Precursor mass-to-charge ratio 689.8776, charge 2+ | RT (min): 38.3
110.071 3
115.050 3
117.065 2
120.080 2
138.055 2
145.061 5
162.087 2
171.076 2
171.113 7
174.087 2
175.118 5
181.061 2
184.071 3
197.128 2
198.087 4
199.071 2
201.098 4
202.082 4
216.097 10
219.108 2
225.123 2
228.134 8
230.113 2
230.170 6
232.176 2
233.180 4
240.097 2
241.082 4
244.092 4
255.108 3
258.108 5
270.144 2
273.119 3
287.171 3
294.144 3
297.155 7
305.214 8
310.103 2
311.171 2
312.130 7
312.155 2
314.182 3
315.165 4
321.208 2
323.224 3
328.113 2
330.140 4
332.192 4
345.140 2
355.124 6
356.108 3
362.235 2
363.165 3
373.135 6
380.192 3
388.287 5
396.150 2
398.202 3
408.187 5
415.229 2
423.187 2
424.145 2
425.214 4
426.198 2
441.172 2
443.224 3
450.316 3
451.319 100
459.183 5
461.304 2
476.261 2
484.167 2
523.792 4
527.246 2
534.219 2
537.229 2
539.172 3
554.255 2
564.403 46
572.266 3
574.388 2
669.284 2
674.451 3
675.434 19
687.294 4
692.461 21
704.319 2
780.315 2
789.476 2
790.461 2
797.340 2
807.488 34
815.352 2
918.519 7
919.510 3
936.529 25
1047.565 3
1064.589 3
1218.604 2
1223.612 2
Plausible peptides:
1) LGGSQEDQIK(tmtpro) (prob. 99%)
Molecular formula: C52[13C]7H100N14[15N]2O21; Calculated monoisotopic mass: 1377.7424 Da; Precursor mass error: -1.3 ppm; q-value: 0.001; Protein's organism: Homo sapiens
Fragment annotation: int GG (115.050), int GS-CO (117.065), int GS (145.061), b2 (171.113), int GGS-H2O (184.071), int SQ-H2O (198.087), int GGS (202.082), int SQ (216.097), b3 (228.134), int QE-CO (230.113), int QE-H2O (240.097), int DQ (244.092), int GSQ-H2O (255.108), int QE (258.108), int GSQ (273.119), a4 (287.171), b4-H2O (297.155), intact tag (305.214), b4 (315.165), int GGSQ (330.140), int SQE (345.140), int QED-H2O (355.124), int QED (373.135), a5 (415.229), b5-H2O (425.214), b5-NH3 (426.198), b5 (443.224), y1 (451.319), y6-H2O++ (523.792), b6-H2O (554.255), y2 (564.403), b6 (572.266), b7-H2O (669.284), y3-H2O (674.451), y3-NH3 (675.434), b7 (687.294), y3 (692.461), y4-H2O (789.476), y4-NH3 (790.461), b8-H2O (797.340), y4 (807.488), b8 (815.352), y5-H2O (918.519), y5-NH3 (919.510), y5 (936.529), y6-NH3 (1047.565), y6 (1064.589)

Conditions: The origin of the sample is Homo sapiens. The protease used was trypsin. Precursors were fragmented using HCD; instrument: Orbitrap Exploris 480.